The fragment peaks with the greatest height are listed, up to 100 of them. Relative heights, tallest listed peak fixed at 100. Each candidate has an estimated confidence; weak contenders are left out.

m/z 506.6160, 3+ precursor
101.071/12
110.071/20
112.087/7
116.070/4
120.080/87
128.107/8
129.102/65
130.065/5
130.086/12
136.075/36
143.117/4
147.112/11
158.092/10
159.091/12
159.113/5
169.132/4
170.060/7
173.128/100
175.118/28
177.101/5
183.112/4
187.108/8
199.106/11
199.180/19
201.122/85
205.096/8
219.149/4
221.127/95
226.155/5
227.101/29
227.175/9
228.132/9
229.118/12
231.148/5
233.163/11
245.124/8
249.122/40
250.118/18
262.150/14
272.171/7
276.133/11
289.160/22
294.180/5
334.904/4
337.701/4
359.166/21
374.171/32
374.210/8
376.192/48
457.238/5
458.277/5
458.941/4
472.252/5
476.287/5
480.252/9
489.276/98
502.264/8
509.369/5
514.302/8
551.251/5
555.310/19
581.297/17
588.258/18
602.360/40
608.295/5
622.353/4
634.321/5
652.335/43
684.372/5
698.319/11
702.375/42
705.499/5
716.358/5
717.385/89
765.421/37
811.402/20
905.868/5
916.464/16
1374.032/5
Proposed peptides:
* SLKPEFVDIINSR (firm)
Molecular formula: C68H112N18O21; Backbone bonds with an ion: 9 of 12; Protein match: Triosephosphate isomerase (DASC09_015520, A0AAV5QHG6); Position in protein: 238-250
Identified fragments:
112.087: immonium R-NH3
120.080: immonium F
158.092: y(1)-NH3
173.128: a(2)
175.118: y(1)
183.112: b(2)-H2O
199.106: internal PE-CO
199.180: internal II-CO
201.122: b(2)
226.155: internal KP
227.101: internal PE
227.175: internal II
228.132: internal IN
229.118: internal DI
245.124: y(2)-NH3
262.150: y(2)
359.166: y(3)-NH3
374.171: internal PEF
376.192: y(3)
472.252: y(4)-NH3
489.276: y(4)
502.264: internal KPEF
555.310: b(5)
602.360: y(5)
684.372: b(6)-H2O
702.375: b(6)
717.385: y(6)
916.464: b(8)

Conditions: The sample originates from Saccharomycopsis capsularis. Sample conditions: strain: CBS 5064; material: cells; treatment: sporulation conditions; medium: YM agar; time: 24 days at 25 °C. The digesting enzyme was trypsin. The mass spectrometer was Q Exactive. The peak lists were processed by MaxQuant, which moves fragments of known charge to their 1+ m/z.